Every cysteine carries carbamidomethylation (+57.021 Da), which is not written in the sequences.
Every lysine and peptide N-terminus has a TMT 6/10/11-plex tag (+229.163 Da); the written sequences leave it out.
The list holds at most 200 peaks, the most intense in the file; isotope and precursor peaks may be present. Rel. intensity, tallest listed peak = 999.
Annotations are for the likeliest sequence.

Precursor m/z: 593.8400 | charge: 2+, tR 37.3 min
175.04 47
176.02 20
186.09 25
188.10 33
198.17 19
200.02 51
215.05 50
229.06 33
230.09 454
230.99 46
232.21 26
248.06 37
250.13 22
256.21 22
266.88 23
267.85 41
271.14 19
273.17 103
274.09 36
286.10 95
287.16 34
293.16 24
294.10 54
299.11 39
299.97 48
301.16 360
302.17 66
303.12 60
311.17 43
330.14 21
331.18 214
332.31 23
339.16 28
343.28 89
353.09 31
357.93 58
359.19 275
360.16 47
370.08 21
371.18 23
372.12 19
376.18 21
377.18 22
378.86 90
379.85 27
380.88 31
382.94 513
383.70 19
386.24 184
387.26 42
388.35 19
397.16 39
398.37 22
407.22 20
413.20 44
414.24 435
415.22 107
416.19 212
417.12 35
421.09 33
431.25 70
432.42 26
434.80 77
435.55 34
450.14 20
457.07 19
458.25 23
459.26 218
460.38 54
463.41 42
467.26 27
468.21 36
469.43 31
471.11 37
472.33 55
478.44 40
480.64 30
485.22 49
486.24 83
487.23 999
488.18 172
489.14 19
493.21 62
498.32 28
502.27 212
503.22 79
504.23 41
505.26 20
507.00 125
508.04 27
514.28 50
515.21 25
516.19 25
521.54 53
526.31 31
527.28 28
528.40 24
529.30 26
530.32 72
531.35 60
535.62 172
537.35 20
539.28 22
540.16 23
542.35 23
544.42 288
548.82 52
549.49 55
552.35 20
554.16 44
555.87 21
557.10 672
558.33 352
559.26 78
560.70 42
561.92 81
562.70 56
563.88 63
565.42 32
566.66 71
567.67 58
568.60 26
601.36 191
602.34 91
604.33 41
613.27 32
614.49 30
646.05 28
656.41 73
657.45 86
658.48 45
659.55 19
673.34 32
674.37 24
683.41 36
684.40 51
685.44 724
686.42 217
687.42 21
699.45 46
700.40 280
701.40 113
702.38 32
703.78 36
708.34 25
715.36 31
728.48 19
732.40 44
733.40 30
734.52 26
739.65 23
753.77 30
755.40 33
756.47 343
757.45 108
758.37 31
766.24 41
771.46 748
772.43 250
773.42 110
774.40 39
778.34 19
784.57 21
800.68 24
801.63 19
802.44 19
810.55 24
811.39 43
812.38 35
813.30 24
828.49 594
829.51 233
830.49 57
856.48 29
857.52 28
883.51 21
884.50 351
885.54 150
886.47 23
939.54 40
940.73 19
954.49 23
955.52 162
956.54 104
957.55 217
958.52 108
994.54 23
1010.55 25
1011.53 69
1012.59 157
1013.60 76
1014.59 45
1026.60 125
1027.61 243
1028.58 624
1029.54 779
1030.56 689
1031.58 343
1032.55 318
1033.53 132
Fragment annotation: 487.23 -> b3; 771.46 -> y8; 685.44 -> b5; 828.49 -> y9; 301.16 -> y6^2; 884.50 -> b7; 756.47 -> b6; 700.40 -> y7; 359.19 -> b1; 772.43 -> y8 13C; 829.51 -> y9 13C; 459.26 -> a3; 686.42 -> b5 13C; 331.18 -> a1; 416.19 -> b2; 502.27 -> y5; 601.36 -> y6; 386.24 -> y8^2; 488.18 -> b3 13C; 955.52 -> b8; 1012.59 -> b9; 885.54 -> b7 13C; 701.40 -> y7 13C; 757.45 -> b6 13C; 956.54 -> b8 13C; 602.34 -> y6 13C; 657.45 -> a5; 503.22 -> y5 13C; 1013.60 -> b9 13C; 431.25 -> y4; 175.04 -> y1; 360.16 -> b1 13C; 417.12 -> b2 13C; 432.42 -> y4 13C; 994.54 -> b9-18
Ranking:
- EGAVVAQAGR, probability 99%
Chemical formula: C47[13C]4H88N15[15N]O16
Error: -1.2 ppm
Explained intensity: 40%
Backbone bonds with an ion: 9 of 9
Protein: Protein translocase subunit SecA (PECAL_4P19770, A0A8J2SLL5)
Residues: 523-532
Species: Pelagomonas calceolata

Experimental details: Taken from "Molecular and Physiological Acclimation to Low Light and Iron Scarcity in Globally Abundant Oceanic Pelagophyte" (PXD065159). Sample species: Pelagomonas calceolata. Sample details: strain: CCMP1756; material: cells; medium: Aquil synthetic seawater; mixed conditions: iron replete, deplete and resupply at high and low light, day and night, plus pooled reference; fraction: 10. Digestion enzyme: trypsin. Acquisition: CID on LTQ Orbitrap Velos. Low-resolution MS/MS; allow 0.5 m/z on fragment masses.